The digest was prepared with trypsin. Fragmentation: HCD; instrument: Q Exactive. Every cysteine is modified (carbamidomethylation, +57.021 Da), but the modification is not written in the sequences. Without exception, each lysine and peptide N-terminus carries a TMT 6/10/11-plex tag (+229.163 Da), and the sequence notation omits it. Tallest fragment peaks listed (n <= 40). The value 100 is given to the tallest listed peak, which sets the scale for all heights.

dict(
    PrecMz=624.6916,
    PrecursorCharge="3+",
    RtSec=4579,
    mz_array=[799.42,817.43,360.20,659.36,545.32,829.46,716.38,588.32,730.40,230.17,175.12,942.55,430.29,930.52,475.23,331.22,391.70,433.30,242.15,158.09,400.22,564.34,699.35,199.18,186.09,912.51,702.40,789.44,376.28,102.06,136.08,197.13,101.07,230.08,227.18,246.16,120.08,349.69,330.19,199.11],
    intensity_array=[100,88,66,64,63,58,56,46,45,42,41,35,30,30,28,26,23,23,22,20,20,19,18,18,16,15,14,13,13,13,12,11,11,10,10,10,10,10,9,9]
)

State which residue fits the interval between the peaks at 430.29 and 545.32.
The spacing of 115.03 matches aspartate (D), whose residue mass is 115.03.

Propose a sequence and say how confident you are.
TVDNASILLQIDNAR [0.99]

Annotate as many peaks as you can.
101.07 (Q immonium); 158.09 (y1-NH3); 175.12 (y1); 186.09 (internal NA); 199.18 (internal IL-CO); 227.18 (internal IL); 230.08 (internal DN); 230.17 (whole tag); 242.15 (internal LQ); 246.16 (y2); 331.22 (b1); 349.69 (y6-H2O 2+); 360.20 (y3); 430.29 (b2); 475.23 (y4); 545.32 (b3); 588.32 (y5); 659.36 (b4); 699.35 (y6-NH3); 702.40 (a5); 716.38 (y6); 730.40 (b5); 789.44 (a6); 799.42 (b6-H2O); 817.43 (b6); 829.46 (y7); 912.51 (b7-H2O); 930.52 (b7); 942.55 (y8)

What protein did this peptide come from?
Keratin, type I cytoskeletal 17 (Krt17, Q9QWL7, Mus musculus), residues 149 to 163.

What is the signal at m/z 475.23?
You are looking at y4 at m/z 475.23, which corresponds to the last 4 residues (DNAR), charge 1+.

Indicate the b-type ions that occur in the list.
b1, b2, b3, b4, b5, b6 and b7.